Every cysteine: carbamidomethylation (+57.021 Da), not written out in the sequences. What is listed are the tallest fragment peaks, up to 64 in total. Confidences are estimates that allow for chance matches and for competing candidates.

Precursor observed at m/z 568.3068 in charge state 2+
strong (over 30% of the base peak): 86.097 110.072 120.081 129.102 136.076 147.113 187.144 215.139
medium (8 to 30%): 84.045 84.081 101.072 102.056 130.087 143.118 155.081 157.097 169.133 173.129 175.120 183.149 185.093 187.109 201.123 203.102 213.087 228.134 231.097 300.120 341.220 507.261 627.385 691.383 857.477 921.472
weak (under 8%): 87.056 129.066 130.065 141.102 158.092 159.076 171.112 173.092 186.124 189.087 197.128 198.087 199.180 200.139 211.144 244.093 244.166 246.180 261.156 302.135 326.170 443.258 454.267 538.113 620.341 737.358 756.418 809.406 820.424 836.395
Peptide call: TLTEALNM(ox)VK
Confidence: 99%
Competing matches: -
Elemental formula: C48H86N12O17S | Theoretical neutral mass: 1134.5955 Da | Intensity explained: 49% | Backbone bonds with an ion: 7 of 9 | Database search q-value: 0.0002 | Protein match: Spectrin beta chain (sma-1, G5EFW3) | Position in protein: 1694-1703 | Order taken from the database: T1-L2, N7-M8
Identified fragments: 147.113 [y1]; 246.180 [y2]; 507.261 [y4]; 620.341 [y5]; 691.383 [y6]; 820.424 [y7]; 921.472 [y8]; 215.139 [b2]; 129.102 [y1-H2O]; 130.087 [y1-NH3]; 627.385 [y6-CH4SO]; 857.477 [y8-CH4SO]; 197.128 [b2-H2O]; 187.144 [a2]; 302.135 [internal TEA]; 84.045 [E-H2O immonium]; 84.081 [K-NH3 immonium]; 86.097 [L/I immonium]; 87.056 [N immonium]; 102.056 [E immonium]

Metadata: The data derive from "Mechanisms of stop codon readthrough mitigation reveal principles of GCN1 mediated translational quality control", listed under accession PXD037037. The study covers Caenorhabditis elegans and Homo sapiens. Proteolysis was carried out with trypsin. Instrument used: Q Exactive HF. Fragmentation used: HCD.